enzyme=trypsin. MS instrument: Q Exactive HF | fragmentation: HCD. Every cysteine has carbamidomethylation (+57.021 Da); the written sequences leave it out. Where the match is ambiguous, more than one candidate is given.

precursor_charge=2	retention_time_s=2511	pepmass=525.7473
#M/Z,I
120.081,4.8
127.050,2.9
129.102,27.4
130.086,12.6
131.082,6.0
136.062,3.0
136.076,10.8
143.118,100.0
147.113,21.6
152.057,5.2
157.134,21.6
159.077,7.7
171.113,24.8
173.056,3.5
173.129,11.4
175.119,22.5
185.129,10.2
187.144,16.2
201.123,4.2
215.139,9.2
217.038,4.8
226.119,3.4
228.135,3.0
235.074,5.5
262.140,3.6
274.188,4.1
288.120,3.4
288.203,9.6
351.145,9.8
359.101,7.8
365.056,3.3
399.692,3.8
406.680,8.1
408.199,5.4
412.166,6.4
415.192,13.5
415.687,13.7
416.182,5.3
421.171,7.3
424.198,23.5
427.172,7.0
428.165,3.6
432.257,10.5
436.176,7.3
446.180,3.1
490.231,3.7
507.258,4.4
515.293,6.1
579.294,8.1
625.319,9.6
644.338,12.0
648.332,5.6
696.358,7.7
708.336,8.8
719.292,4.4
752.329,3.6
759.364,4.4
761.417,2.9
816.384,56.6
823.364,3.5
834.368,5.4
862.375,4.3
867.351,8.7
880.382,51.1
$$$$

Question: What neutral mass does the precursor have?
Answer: M = (m/z − 1.00728) × 2 = 1049.480 Da.

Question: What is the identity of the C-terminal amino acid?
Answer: Arginine, written R.

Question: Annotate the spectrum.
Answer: 175.119 y1, 274.188 y2, 432.257 y4, 579.294 y5, 708.336 y6, 823.364 y7, 880.382 y8, 490.231 y9²⁺, 171.113 b2, 228.135 b3, 515.293 y5-CH4SO, 644.338 y6-CH4SO, 759.364 y7-CH4SO, 816.384 y8-CH4SO, 862.375 y8-H2O, 143.118 a2

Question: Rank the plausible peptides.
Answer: AVGDEM(+15.99)GTVR - 99%

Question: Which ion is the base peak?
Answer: m/z 143.118 is labelled a2, which refers to the first 2 residues (AV), charge 1+, minus CO.

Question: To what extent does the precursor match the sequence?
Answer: Expected m/z 525.7479; deviation -1.1 ppm.